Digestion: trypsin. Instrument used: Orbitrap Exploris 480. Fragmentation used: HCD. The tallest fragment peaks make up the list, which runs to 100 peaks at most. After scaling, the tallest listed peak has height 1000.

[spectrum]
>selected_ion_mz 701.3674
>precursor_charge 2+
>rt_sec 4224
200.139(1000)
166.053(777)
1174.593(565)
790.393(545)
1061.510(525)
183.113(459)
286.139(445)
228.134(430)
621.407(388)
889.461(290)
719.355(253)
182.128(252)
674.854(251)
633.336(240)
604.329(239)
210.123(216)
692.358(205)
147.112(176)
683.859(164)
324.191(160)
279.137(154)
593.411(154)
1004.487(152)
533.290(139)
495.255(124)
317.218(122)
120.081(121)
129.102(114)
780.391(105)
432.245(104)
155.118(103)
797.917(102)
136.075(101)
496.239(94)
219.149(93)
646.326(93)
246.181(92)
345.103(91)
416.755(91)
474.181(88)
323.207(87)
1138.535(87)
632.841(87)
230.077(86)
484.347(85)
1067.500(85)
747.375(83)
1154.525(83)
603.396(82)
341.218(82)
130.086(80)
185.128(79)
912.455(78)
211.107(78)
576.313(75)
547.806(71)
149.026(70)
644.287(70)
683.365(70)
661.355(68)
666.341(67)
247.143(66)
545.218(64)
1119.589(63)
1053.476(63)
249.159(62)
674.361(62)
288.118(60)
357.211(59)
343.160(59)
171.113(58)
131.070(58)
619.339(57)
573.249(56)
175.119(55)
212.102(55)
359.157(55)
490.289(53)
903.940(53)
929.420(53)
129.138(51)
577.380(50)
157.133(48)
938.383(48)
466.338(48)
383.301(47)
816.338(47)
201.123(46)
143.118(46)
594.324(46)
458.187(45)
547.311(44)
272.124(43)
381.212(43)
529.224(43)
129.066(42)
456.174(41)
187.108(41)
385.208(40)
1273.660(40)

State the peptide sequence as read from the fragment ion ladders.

Precursor m/z = 701.3674, charge = 2+, neutral mass = 1400.720 Da.

Here is the y series, read from the C-terminus and starting from water plus a proton (19.018):
y1 147.112: +128.094 = K
y2 246.181: +99.069 = V
y3 317.218: +71.037 = A
y4 432.245: +115.027 = D
y5 533.290: +101.045 = T
y6 604.329: +71.039 = A
y7 719.355: +115.026 = D
y8 790.393: +71.038 = A
y9 889.461: +99.068 = V
y10 1004.487: +115.026 = D
y11 1061.510: +57.023 = G
y12 1174.593: +113.083 = L/I
y13 1273.660: +99.067 = V
Final y -> MH+: 128.07 = Q

b fragments, read from the N-terminus, starting with one proton (1.007):
b2 228.134: +227.127 = possibly A + R, or L/I + N, or Q + V (order not shown)
b3 341.218: +113.084 = L/I
b? 683.365: +342.147 = a stretch that the mass alone does not identify

The assignment is QVLGDVADATDAVK, and calculation gives its mass as 1400.715 Da. Caveat: nothing in these steps tells L from I.

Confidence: 0.90
Explained peaks:
- 147.11: y1
- 246.18: y2
- 317.22: y3
- 432.25: y4
- 533.29: y5
- 604.33: y6
- 719.36: y7
- 790.39: y8
- 889.46: y9
- 1004.49: y10
- 1061.51: y11
- 1174.59: y12
- 1273.66: y13
- 228.13: b2
- 341.22: b3
- 683.37: b7
- 129.10: y1-H2O
- 130.09: y1-NH3
- 210.12: b2-H2O
- 211.11: b2-NH3
- 323.21: b3-H2O
- 324.19: b3-NH3
- 381.21: b4-NH3
- 495.26: b5-H2O
- 496.24: b5-NH3
- 594.32: b6-H2O
- 666.34: b7-NH3
- 780.39: b8-H2O
- 1067.50: b11-H2O
- 1138.54: b12-H2O
- 200.14: a2
- 692.36: precursor-H2O++
- 143.12: internal-LG-CO
- 171.11: internal-LG
- 272.12: internal-GDV
- 286.14: internal-LGD
- 288.12: internal-DAT
- 343.16: internal-GDVA
- 359.16: internal-ADAT
- 385.21: internal-VLGD